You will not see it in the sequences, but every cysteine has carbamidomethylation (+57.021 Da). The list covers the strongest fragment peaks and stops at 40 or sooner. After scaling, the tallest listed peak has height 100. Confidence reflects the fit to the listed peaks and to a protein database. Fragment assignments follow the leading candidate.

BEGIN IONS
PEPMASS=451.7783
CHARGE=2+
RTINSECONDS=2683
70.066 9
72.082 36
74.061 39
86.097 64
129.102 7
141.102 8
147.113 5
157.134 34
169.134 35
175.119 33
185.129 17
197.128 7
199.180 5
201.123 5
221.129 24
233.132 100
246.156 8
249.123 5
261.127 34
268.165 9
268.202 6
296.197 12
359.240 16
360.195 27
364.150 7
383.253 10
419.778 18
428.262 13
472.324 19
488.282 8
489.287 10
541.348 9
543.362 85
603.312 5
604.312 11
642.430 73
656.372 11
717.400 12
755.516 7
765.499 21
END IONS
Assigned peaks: V immonium = 72.082; L/I immonium = 86.097; internal-AL-CO = 157.134; y1+ = 175.119; internal-AL = 185.129; b2-CH4SO+ = 197.128; a2+ = 233.132; y2+ = 246.156; b2+ = 261.127; b3-CH4SO+ = 296.197; y3+ = 359.240; b3+ = 360.195; p-CH4SO++ = 419.778; y4+ = 472.324; y5+ = 543.362; y6+ = 642.430; y7+ = 755.516
Peptide call: M(ox)LVALLAR (confidence 0.99)
Modified residues: oxidation on M1; Formula: C40H75N11O10S; Error: +0.2 ppm; Intensity explained: 68%; Backbone bonds with an ion: 7 of 7; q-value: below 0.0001; Source protein: Probable transcriptional regulatory protein (FRAAL2159, Q0RNS8); Position in protein: 43-50; Precursor neutral mass: 901.542 Da; Residues whose order the peaks leave open: none

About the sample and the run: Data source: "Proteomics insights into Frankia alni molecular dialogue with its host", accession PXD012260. Sampled organism(s): Frankia alni ACN14a. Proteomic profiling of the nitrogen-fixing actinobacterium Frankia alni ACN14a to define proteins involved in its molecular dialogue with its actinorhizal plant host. Digestion was done with trypsin. Recorded on Q Exactive.